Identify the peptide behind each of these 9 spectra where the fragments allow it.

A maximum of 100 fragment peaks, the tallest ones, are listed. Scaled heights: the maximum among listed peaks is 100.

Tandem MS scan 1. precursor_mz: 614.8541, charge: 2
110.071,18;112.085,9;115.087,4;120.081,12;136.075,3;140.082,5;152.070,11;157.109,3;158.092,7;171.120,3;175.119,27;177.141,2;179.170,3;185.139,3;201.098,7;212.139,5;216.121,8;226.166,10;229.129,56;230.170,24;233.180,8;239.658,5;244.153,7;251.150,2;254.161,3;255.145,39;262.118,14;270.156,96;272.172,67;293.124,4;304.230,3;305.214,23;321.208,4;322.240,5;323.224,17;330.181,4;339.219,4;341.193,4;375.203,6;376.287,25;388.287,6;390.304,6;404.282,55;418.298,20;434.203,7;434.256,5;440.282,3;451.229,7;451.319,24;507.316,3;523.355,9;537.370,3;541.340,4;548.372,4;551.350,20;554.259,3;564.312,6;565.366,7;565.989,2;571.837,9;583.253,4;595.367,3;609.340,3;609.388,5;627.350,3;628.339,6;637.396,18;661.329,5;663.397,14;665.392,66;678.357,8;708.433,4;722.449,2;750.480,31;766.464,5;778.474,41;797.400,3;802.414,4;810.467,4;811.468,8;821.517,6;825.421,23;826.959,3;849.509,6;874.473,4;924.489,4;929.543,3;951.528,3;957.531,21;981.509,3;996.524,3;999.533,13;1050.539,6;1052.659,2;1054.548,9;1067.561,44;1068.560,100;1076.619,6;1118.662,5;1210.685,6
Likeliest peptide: none found

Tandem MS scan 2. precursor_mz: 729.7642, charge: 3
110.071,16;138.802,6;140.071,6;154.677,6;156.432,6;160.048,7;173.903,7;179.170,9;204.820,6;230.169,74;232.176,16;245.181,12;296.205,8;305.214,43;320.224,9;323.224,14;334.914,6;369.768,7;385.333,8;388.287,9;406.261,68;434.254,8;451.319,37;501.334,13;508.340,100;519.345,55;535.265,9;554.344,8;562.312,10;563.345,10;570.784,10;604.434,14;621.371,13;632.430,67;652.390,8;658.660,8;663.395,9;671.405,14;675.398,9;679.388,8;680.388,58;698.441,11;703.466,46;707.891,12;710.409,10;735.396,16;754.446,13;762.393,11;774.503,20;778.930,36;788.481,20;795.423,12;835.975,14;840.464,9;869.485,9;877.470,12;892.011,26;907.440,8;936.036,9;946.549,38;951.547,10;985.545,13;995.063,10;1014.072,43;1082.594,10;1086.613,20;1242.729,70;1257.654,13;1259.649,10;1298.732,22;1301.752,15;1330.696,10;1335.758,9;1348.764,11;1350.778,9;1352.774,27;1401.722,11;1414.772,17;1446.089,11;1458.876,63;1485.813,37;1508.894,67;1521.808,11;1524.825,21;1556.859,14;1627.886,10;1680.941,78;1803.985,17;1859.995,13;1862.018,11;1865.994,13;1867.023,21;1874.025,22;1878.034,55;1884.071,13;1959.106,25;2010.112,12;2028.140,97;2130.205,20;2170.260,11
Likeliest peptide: unidentified

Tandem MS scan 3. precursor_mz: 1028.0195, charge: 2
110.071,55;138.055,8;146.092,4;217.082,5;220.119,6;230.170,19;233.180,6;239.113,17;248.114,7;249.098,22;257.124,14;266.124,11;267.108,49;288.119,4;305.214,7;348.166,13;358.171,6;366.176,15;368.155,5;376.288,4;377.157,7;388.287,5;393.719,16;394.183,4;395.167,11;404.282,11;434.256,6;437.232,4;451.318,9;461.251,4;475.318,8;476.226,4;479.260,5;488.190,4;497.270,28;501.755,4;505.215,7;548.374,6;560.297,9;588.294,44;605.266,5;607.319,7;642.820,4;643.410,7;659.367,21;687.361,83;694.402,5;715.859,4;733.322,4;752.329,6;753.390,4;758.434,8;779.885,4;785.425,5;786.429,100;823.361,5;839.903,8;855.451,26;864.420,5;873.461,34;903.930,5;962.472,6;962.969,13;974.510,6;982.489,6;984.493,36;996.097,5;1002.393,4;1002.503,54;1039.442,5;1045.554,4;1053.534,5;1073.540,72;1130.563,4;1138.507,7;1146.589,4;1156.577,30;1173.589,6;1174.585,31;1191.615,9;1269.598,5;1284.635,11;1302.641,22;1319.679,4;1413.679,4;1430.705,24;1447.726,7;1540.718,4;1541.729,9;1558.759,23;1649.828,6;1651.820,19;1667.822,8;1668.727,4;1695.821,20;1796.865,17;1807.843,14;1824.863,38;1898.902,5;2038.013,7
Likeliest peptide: [+304.2071]-D[-18.0106]GEVVSEATQQQHEVL
Confidence: 55%
Not ruled out: [+304.2071]-DGE[-18.0106]VVSEATQQQHEVL, probability 35%
Identified fragments, taking the likeliest candidate: 110.071: Imm-H, 217.082: int. SE, 239.113: int. HE-CO, 249.098: int. HE-H2O, 257.124: int. QQ, 266.124: int. QH, 267.108: int. HE, 288.119: int. SEA, 305.214: whole tag, 348.166: int. HEV-H2O, 358.171: int. TQQ, 366.176: int. HEV, 377.157: int. QHE-H2O, 394.183: int. QQH, 395.167: int. QHE, 479.260: y4-H2O, 497.270: y4, 560.297: a3, 588.294: b3, 607.319: y5-H2O, 659.367: a4, 687.361: b4, 753.390: y6, 758.434: a5, 786.429: b5, 839.903: b13-NH3^2, 855.451: b6-H2O, 864.420: y7-NH3, 873.461: b6, 903.930: b14-H2O^2, 962.472: b15^2, 962.969: b15^2+i, 974.510: a7, 982.489: y8, 984.493: b7-H2O, 1002.503: b7, 1053.534: y9, 1073.540: b8, 1146.589: a9, 1156.577: b9-H2O, 1174.585: b9, 1269.598: y11, 1284.635: b10-H2O, 1302.641: b10, 1413.679: b11-NH3, 1430.705: b11, 1541.729: b12-NH3, 1558.759: b12, 1667.822: a13, 1695.821: b13, 1796.865: a14, 1807.843: b14-NH3, 1824.863: b14

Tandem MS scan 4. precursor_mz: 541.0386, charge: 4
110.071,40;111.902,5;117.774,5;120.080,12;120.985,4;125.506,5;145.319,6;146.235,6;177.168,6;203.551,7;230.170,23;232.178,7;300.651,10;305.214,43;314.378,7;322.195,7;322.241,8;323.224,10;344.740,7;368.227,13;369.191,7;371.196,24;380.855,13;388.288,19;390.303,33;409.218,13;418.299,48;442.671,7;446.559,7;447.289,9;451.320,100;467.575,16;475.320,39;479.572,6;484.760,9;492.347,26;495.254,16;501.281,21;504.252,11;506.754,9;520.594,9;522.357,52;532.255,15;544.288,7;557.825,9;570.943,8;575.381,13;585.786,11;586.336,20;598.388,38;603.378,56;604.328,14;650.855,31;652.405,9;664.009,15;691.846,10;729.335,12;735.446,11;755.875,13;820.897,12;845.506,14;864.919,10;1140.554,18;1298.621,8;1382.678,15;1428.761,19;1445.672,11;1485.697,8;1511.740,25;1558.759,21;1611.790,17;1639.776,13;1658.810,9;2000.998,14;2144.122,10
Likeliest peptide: [+304.2071]-IGQLEEQLEQEAK[+304.2071] with a calcium ion in place of two protons (+37.947 Da) (unlocalised)
Confidence: 90%
Identified fragments: 305.214: whole tag, 390.303: a1, 418.299: b1, 451.320: y1, 475.320: b2, 522.357: y2, 575.381: a3, 603.378: b3, 845.506: b5, 1140.554: b7, 1298.621: y8-H2O, 1382.678: b9, 1445.672: y9, 1558.759: y10, 1611.790: a11, 1639.776: b11

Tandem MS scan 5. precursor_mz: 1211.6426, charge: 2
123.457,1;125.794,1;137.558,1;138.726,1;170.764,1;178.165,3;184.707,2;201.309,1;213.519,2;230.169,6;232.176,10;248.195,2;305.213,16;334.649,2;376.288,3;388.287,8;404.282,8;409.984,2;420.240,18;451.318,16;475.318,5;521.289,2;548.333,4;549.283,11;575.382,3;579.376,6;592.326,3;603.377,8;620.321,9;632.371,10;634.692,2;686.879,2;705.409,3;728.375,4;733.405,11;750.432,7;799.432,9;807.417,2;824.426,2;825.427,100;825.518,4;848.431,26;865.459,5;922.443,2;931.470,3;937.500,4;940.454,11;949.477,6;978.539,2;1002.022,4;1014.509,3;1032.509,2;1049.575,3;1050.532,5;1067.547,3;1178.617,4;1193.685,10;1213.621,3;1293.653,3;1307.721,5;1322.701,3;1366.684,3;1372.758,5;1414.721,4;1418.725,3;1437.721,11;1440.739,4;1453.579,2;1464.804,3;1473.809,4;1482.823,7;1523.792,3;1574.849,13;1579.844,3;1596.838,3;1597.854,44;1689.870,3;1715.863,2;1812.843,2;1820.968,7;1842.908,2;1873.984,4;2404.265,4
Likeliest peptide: [+304.2071]-DEALDTTK[+304.2071]DPC[+45.9877]QK[+304.2071]
Confidence: 90%
Identified fragments: 305.213: whole tag, 420.240: b1, 451.318: y1, 521.289: a2, 548.333: int. K[+304.2071]D, 549.283: b2, 579.376: y2, 592.326: a3, 620.321: b3, 686.879: y6^2, 705.409: a4, 728.375: y3, 733.405: b4, 750.432: int. DTTK[+304.2071], 799.432: b9^2, 807.417: y4-H2O, 825.427: y4, 848.431: b5, 931.470: b6-H2O, 937.500: y11^2, 940.454: y5, 949.477: b6, 1002.022: y12^2, 1032.509: b7-H2O, 1050.532: b7, 1372.758: y6, 1464.804: b8-H2O, 1473.809: y7, 1482.823: b8, 1574.849: y8, 1579.844: b9-H2O, 1597.854: b9, 1689.870: y9, 1873.984: y11

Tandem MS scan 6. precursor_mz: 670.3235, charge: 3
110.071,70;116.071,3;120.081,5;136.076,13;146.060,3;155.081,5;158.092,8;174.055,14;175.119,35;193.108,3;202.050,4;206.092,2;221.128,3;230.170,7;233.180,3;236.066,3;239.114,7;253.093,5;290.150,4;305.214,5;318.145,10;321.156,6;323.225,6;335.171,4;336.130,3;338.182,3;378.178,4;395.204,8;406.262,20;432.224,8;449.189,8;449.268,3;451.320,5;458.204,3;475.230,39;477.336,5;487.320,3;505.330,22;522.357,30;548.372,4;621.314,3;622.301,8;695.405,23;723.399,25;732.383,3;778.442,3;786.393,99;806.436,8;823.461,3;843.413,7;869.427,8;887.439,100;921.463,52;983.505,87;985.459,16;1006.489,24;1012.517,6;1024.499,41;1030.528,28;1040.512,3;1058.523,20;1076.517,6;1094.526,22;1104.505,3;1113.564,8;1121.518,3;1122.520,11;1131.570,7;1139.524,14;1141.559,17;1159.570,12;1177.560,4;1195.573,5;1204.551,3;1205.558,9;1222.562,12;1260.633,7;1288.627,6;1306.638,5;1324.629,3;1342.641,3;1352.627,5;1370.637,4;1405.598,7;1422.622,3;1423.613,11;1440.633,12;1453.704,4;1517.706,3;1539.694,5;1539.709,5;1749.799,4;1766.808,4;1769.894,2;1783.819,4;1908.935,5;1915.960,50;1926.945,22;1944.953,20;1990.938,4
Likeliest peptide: [+304.2071]-TVW[+31.9898]M[+15.9949]DHTFFPGYR
Confidence: 90%
Identified fragments: 110.071: Imm-H, 120.081: Imm-F, 136.076: Imm-Y, 155.081: int. PG, 158.092: y1-NH3, 175.119: y1, 239.114: int. HT, 253.093: int. DH, 290.150: int. VW[+31.9898]-CO, 305.214: whole tag, 318.145: int. VW[+31.9898], 321.156: y2-NH3, 338.182: y2, 378.178: y3-NH3, 395.204: y3, 406.262: b1, 475.230: y4-NH3, 477.336: a2, 487.320: b2-H2O, 505.330: b2, 622.301: y5-NH3, 695.405: a3, 723.399: b3, 786.393: y6, 806.436: b4-CH4SO, 869.427: y7-H2O, 887.439: y7, 921.463: b5-CH4SO, 985.459: b5, 1006.489: y8-H2O, 1024.499: y8, 1058.523: b6-CH4SO, 1094.526: a6, 1104.505: b6-H2O, 1121.518: y9-H2O, 1122.520: b6, 1139.524: y9, 1159.570: b7-CH4SO, 1205.558: b7-H2O, 1222.562: y10-CH4SO, 1306.638: b8-CH4SO, 1342.641: a8, 1352.627: b8-H2O, 1370.637: b8, 1440.633: y11-CH4SO, 1453.704: b9-CH4SO, 1517.706: b9, 1539.694: y12-CH4SO

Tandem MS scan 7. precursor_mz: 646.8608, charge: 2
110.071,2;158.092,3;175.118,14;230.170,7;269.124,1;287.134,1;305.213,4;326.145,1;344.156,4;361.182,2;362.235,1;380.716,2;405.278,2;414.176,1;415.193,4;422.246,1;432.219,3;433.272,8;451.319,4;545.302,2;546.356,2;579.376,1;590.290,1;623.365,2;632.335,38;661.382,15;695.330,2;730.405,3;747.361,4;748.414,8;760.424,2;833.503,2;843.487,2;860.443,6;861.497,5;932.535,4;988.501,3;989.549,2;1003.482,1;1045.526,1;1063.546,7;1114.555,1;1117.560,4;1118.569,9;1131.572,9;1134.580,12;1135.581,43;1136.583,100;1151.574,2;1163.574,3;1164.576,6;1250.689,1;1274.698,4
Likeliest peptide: [+304.2071]-QLDSIAGER
Confidence: 75%
Identified fragments: 158.092: y1-NH3, 175.118: y1, 287.134: y2-NH3, 305.213: whole tag, 344.156: y3-NH3, 361.182: y3, 405.278: a1, 415.193: y4-NH3, 432.219: y4, 433.272: b1, 545.302: y5, 546.356: b2, 632.335: y6, 661.382: b3, 730.405: b4-H2O, 747.361: y7, 748.414: b4, 833.503: a5, 843.487: b5-H2O, 860.443: y8, 861.497: b5, 932.535: b6, 989.549: b7

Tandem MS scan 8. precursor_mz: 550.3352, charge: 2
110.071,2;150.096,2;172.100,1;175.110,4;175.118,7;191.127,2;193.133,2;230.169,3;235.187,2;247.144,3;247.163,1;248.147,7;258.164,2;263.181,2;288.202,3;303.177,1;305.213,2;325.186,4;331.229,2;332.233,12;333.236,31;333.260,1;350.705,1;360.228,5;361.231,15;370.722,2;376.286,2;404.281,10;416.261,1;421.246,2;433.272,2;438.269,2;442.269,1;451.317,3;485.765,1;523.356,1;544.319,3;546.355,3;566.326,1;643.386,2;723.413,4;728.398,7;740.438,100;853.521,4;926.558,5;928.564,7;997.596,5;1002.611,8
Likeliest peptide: [+304.2071]-IHQGIAR with an M+1 precursor
Confidence: 80%
Identified fragments: 110.071: Imm-H, 175.118: y1, 305.213: whole tag, 370.722: b4^2, 416.261: y4, 544.319: y5, 723.413: b4-NH3, 740.438: b4, 853.521: b5

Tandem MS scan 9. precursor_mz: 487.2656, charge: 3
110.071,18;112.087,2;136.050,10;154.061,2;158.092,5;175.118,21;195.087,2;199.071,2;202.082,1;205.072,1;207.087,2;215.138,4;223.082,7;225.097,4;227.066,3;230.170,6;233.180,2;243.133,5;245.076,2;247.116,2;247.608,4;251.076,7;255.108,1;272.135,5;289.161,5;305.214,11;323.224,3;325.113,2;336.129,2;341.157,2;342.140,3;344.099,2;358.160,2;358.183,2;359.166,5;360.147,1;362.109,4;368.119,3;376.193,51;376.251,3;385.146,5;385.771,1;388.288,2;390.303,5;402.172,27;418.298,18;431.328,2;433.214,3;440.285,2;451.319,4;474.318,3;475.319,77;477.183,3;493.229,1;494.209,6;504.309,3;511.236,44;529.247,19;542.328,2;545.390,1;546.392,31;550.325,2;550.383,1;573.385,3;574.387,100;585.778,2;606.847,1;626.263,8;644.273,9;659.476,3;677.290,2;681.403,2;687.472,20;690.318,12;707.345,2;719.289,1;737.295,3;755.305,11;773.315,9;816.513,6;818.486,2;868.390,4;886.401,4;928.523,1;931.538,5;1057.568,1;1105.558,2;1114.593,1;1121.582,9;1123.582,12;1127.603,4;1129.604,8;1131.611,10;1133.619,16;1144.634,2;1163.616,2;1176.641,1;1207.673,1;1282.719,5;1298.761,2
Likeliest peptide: [+304.2071]-LGVIEDH[+15.9949]SNR
Confidence: 90%
Identified fragments: 110.071: Imm-H, 112.087: Imm-R-NH3, 158.092: y1-NH3, 175.118: y1, 202.082: int. SN, 215.138: int. IE-CO, 227.066: int. ED-H2O, 243.133: int. IE, 245.076: int. ED, 272.135: y2-NH3, 289.161: y2, 305.214: whole tag, 358.160: int. IED, 358.183: y3-H2O, 359.166: y3-NH3, 376.193: y3, 390.303: a1, 418.298: b1, 475.319: b2, 511.236: y4-H2O, 529.247: y4, 546.392: a3, 574.387: b3, 626.263: y5-H2O, 644.273: y5, 659.476: a4, 687.472: b4, 755.305: y6-H2O, 773.315: y6, 816.513: b5, 868.390: y7-H2O, 886.401: y7, 931.538: b6

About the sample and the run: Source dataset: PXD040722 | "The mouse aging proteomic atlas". Sample from Mus musculus. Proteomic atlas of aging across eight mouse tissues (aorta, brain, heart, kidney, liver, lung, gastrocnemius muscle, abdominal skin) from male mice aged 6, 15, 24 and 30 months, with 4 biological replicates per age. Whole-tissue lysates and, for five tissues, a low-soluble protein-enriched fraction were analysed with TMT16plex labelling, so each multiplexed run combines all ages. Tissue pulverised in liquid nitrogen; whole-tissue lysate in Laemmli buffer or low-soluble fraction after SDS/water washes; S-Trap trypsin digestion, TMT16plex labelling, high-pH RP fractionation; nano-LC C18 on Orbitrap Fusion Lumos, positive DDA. Cleaved with trypsin. Run on Orbitrap Fusion Lumos.